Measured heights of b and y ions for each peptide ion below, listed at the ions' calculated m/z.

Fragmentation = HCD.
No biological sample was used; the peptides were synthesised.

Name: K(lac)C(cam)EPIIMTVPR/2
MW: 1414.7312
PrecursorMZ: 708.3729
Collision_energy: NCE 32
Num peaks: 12
175.119 342 y(1)
272.172 238 y(2)
371.240 92 y(3)
415.252 62 y(7)++
472.288 187 y(4)
472.733 33 b(7)++
603.328 318 y(5)
716.412 156 y(6)
829.496 15 y(7)
926.549 999 y(8)
1055.592 238 y(9)
1241.627 6 b(10)

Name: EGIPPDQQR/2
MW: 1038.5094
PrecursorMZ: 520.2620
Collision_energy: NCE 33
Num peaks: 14
175.119 21 y(1)
187.071 129 b(2)
300.155 19 b(3)
303.178 9 y(2)
322.162 132 y(5)++
370.688 999 y(6)++
397.208 3 b(4)
427.230 1 y(7)++
431.236 79 y(3)
546.263 50 y(4)
643.316 374 y(5)
740.369 534 y(6)
853.453 3 y(7)
910.474 4 y(8)

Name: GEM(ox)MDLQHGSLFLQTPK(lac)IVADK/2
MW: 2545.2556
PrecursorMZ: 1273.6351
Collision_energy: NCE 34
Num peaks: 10
147.113 665 y(1)
262.140 640 y(2)
333.177 591 y(3)
432.245 711 y(4)
545.329 897 y(5)
842.498 999 y(7)
943.546 312 y(8)
958.376 340 b(8)
1362.582 276 b(12)
1725.953 401 y(15)

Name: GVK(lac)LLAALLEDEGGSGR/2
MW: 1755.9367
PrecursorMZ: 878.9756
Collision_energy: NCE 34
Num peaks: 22
157.097 55 b(2)
175.119 92 y(1)
232.140 31 y(2)
319.172 30 y(3)
357.213 999 b(3)
376.194 40 y(4)
433.215 249 y(5)
470.297 261 b(4)
562.258 388 y(6)
583.381 76 b(5)
654.419 77 b(6)
677.285 227 y(7)
725.456 110 b(7)
806.328 370 y(8)
838.540 55 b(8)
919.412 590 y(9)
1032.496 564 y(10)
1103.533 728 y(11)
1174.570 930 y(12)
1287.654 653 y(13)
1400.738 367 y(14)
1600.854 14 y(15)

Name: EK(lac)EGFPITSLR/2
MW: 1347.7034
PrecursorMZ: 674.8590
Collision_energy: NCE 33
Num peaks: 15
175.119 94 y(1)
288.203 26 y(2)
330.166 128 b(2)
343.713 47 y(6)++
375.235 52 y(3)
459.209 34 b(3)
476.283 127 y(4)
516.230 14 b(4)
589.367 44 y(5)
663.298 5 b(5)
686.420 999 y(6)
760.351 4 b(6)
833.488 100 y(7)
890.509 417 y(8)
1019.552 533 y(9)

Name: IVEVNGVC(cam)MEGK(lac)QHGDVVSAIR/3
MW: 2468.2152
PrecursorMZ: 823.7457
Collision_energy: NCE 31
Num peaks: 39
175.119 266 y(1)
213.160 999 b(2)
273.174 2 y(5)++
288.203 36 y(2)
342.202 920 b(3)
359.240 54 y(3)
380.222 7 y(7)++
441.271 107 b(4)
446.272 182 y(4)
477.262 48 y(9)++
541.291 21 y(10)++
545.341 93 y(5)
555.314 19 b(5)
612.335 37 b(6)
641.349 55 y(11)++
644.409 175 y(6)
669.860 154 y(12)++
711.404 16 b(7)
734.381 133 y(13)++
759.436 46 y(7)
799.901 131 y(14)++
816.457 368 y(8)
855.901 4 b(15)++
871.434 13 b(8)
879.917 22 y(15)++
953.516 259 y(9)
957.962 78 y(17)++
962.948 21 b(17)++
1014.983 10 y(18)++
1081.575 157 y(10)
1091.517 3 b(20)++
1129.039 3 y(20)++
1281.691 51 y(11)
1338.712 233 y(12)
1388.655 1 b(12)
1467.755 65 y(13)
1598.796 64 y(14)
1825.821 2 b(16)
1914.916 3 y(17)